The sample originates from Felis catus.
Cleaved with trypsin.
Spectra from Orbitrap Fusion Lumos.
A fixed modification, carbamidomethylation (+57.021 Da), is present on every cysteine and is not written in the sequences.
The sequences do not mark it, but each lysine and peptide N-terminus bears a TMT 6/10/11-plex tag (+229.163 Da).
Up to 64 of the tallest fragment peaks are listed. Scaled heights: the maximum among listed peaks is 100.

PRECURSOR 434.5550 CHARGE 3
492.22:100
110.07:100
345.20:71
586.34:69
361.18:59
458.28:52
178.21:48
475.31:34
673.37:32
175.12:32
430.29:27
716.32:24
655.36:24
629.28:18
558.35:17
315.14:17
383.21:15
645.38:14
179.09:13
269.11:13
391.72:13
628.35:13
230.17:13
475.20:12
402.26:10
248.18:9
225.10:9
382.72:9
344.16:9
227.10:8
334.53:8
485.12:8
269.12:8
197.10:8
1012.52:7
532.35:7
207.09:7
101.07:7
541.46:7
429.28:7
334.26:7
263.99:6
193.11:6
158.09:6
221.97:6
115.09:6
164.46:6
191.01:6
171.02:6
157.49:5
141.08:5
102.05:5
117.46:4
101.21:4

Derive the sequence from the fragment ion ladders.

Converting the precursor at m/z 434.5550 (3+) to neutral mass gives 1300.643 Da.

y ladder from the C-terminus, baseline water + proton = 19.018:
y1 175.12: +156.10 = R
y ion 361.18: +186.06 = a gap that may be W, or A + D, or E + G (this step gives no order)
y ion 492.22: +131.04 = M
y ion 629.28: +137.06 = H
y ion 716.32: +87.04 = S
Delta (MH+ - last y): 585.33 = a gap (residues unknown)

The b series is read from the N-terminus and starts from a proton (1.007):
b1 345.20: +344.19 = D with the terminal +229.16
b2 458.28: +113.08 = L/I
b3 586.34: +128.06 = Q
b4 673.37: +87.03 = S

The steps fix DLQSHM[186.06 Da]R, where a mass stands for residues that they leave open. L = Leu or Ile.

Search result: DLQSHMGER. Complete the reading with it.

186.06 = GE (calculated 186.064)
Its calculated mass is 1300.640 Da, and the precursor gives 1300.643.

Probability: 99%
Identified fragments: 175.12 = y1+, 361.18 = y3+, 492.22 = y4+, 629.28 = y5+, 315.14 = y5++, 716.32 = y6+, 345.20 = b1+, 458.28 = b2+, 586.34 = b3+, 673.37 = b4+, 158.09 = y1-NH3+, 344.16 = y3-NH3+, 475.20 = y4-NH3+, 655.36 = b4-H2O+, 430.29 = a2+, 558.35 = a3+, 645.38 = a4+, 197.10 = int(SH-CO), 207.09 = int(SH-H2O), 225.10 = int(SH), 269.11 = int(HM), 101.07 = immonium Q, 102.05 = immonium E, 110.07 = immonium H, 230.17 = tag ion